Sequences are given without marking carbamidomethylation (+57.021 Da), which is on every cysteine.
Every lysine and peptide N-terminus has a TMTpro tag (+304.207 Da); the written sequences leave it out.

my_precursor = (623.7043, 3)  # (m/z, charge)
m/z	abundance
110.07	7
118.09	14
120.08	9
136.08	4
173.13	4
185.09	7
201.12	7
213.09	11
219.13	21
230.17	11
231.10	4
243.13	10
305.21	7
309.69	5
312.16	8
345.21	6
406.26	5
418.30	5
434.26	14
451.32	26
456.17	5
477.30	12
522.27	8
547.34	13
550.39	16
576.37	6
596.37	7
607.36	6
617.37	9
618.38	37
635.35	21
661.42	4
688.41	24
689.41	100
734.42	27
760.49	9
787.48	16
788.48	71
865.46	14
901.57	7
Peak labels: 734.42: b4, 451.32: y1, 635.35: b3, 550.39: y2, 865.46: b5, 760.49: y4-NH3, 522.27: b2, 305.21: tag ion, 607.36: a3
Top candidate: CGLVMLNNLVK
Certainty: secure
PTMs: only the fixed ones
Formula: C70[13C]14H147N17[15N]4O21S2
Theoretical neutral mass: 1868.0873 Da
Error: +2.0 ppm
Backbone bonds with an ion: 6 of 10
Species: Homo sapiens

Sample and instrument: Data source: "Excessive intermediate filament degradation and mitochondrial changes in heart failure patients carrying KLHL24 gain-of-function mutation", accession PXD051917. Sample: Homo sapiens. Protease used: trypsin. Which instrument and fragmentation? Orbitrap Exploris 480 and HCD.